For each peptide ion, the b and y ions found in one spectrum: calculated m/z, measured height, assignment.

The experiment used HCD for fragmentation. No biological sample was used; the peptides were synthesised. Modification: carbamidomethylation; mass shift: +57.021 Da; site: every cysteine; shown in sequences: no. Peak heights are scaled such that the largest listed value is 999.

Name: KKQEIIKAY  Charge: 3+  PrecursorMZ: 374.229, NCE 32
(129.102 999)(b_2 2+) (182.081 206)(y_1) (193.132 3)(b_3 2+) (247.652 7)(y_4 2+) (253.118 59)(y_2) (257.197 29)(b_2)
(257.653 8)(b_4 2+) (304.194 4)(y_5 2+) (314.195 8)(b_5 2+) (381.213 267)(y_3) (385.256 29)(b_3) (434.784 3)(b_7 2+)
(494.297 135)(y_4) (496.792 12)(y_8 2+) (514.298 41)(b_4) (607.381 10)(y_5) (627.382 25)(b_5) (736.424 3)(y_6)
(740.466 22)(b_6)

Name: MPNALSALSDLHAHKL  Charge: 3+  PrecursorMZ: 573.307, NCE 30
(132.102 999)(y_1) (229.101 166)(b_2) (260.197 625)(y_2) (303.180 214)(y_5 2+) (359.722 457)(y_6 2+) (397.256 316)(y_3)
(414.181 275)(b_4) (417.235 106)(y_7 2+) (460.751 211)(y_8 2+) (468.293 324)(y_4) (517.293 525)(y_9 2+) (527.265 173)(b_5)
(552.812 286)(y_10 2+) (596.328 984)(y_11 2+) (605.352 381)(y_5) (614.297 118)(b_6) (652.870 710)(y_12 2+) (688.388 419)(y_13 2+)
(718.436 300)(y_6) (745.410 549)(y_14 2+) (793.936 994)(y_15 2+) (833.463 333)(y_7) (920.495 838)(y_8) (1000.477 115)(b_10)
(1033.579 460)(y_9) (1104.616 180)(y_10) (1191.648 462)(y_11)

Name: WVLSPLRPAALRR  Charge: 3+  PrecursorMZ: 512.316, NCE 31
(175.119 155)(y_1) (286.155 149)(b_2) (399.239 15)(b_3) (486.271 5)(b_4) (525.338 138)(y_9 2+) (546.322 5)(b_10 2+)
(568.854 283)(y_10 2+) (625.396 999)(y_11 2+) (674.930 276)(y_12 2+) (680.914 7)(b_12 2+)

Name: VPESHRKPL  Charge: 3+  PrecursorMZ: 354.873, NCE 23
(229.155 40)(y_2) (369.224 47)(y_6 2+) (433.746 93)(y_7 2+) (482.272 999)(y_8 2+) (737.442 49)(y_6) (866.484 15)(y_7)

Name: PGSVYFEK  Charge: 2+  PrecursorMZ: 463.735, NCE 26
(147.113 939)(y_1) (155.081 602)(b_2) (242.114 164)(b_3) (276.155 105)(y_2) (341.182 127)(b_4) (423.224 224)(y_3)
(504.245 757)(b_5) (586.287 350)(y_4) (685.356 142)(y_5) (772.388 453)(y_6) (780.356 157)(b_7) (829.409 999)(y_7)

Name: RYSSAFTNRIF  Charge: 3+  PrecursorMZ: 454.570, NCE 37
(166.086 999)(y_1) (279.170 31)(y_2) (320.172 84)(b_2) (407.198 121)(b_7 2+) (407.204 121)(b_3) (435.271 107)(y_3)
(464.220 55)(b_8 2+) (494.236 545)(b_4) (542.270 77)(b_9 2+) (549.314 444)(y_4) (565.273 768)(b_5) (650.362 770)(y_5)
(797.430 149)(y_6)

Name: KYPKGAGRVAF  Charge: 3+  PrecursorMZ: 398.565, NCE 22
(166.086 211)(y_1) (237.123 33)(y_2) (259.160 101)(b_4 2+) (287.671 26)(b_5 2+) (292.166 65)(b_2) (310.679 39)(y_6 2+)
(323.190 38)(b_6 2+) (336.192 4)(y_3) (339.190 110)(y_7 2+) (389.218 64)(b_3) (403.238 169)(y_8 2+) (429.751 10)(b_8 2+)
(451.764 999)(y_9 2+) (479.285 16)(b_9 2+) (492.293 17)(y_4) (514.804 105)(b_10 2+) (517.313 51)(b_4) (533.296 754)(y_10 2+)
(549.314 153)(y_5) (620.352 59)(y_6) (677.373 225)(y_7) (805.468 22)(y_8)

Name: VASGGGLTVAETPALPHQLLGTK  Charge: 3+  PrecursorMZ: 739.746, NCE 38
(147.113 267)(y_1) (171.113 647)(b_2) (248.160 59)(y_2) (258.145 87)(b_3) (305.182 179)(y_3) (372.188 136)(b_5)
(398.737 121)(y_7 2+) (418.266 117)(y_4) (429.209 49)(b_6) (447.264 189)(y_8 2+) (503.806 65)(y_9 2+) (531.350 92)(y_5)
(587.851 152)(y_11 2+) (638.375 43)(y_12 2+) (643.341 53)(b_8) (659.409 169)(y_6) (796.468 118)(y_7) (893.520 999)(y_8)
(1006.604 98)(y_9) (1077.641 62)(y_10) (1140.589 41)(b_13) (1174.694 400)(y_11) (1275.742 80)(y_12) (1404.785 77)(y_13)
(1475.822 53)(y_14)

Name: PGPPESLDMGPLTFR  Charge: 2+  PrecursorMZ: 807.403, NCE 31
(155.081 153)(b_2) (175.119 89)(y_1) (252.134 26)(b_3) (423.235 18)(y_3) (633.372 29)(y_5) (678.346 19)(b_7)
(681.840 104)(y_12 2+) (690.393 106)(y_6) (730.366 999)(y_13 2+) (758.877 71)(y_14 2+) (821.434 158)(y_7) (936.461 108)(y_8)
(1049.545 53)(y_9) (1136.577 98)(y_10) (1265.620 66)(y_11) (1362.672 243)(y_12)